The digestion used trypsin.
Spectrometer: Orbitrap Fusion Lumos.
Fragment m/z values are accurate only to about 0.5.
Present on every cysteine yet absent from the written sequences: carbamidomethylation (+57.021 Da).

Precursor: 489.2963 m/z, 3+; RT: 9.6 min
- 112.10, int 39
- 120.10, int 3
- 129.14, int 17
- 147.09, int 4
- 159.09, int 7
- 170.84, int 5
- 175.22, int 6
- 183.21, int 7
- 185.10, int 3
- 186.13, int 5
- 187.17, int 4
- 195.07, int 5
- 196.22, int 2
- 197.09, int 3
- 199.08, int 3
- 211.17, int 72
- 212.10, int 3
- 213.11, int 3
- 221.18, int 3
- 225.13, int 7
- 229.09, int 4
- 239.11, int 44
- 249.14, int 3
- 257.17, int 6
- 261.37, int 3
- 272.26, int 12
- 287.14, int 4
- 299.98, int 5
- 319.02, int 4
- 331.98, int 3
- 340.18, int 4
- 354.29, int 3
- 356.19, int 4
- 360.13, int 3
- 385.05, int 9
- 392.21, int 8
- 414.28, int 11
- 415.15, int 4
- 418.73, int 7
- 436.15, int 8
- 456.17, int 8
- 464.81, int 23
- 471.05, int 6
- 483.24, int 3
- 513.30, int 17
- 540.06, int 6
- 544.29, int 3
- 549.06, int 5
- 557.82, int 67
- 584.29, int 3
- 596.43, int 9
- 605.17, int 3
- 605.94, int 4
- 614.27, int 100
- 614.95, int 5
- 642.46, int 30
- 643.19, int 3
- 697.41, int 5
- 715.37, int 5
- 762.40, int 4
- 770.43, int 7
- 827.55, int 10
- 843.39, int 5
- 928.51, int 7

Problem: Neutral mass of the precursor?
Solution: Subtract 1.00728 from the m/z and multiply the result by 3: 1464.867 Da.

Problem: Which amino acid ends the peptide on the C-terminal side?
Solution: K, lysine.

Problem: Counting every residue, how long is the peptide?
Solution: It has 15 residues.

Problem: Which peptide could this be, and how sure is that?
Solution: GAQPLAVAKELAAVK
How sure: 99%

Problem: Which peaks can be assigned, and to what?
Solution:
ion	m/z
b3-H2O	239.11
y9++	464.81
b2 or y1-H2O	129.14
y12-H2O++	596.43
y9-H2O++ or y9-NH3++	456.17
y9	928.51
b3	257.17
y1	147.09
b4	354.29

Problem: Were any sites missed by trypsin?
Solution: The peptide has 1, after K9.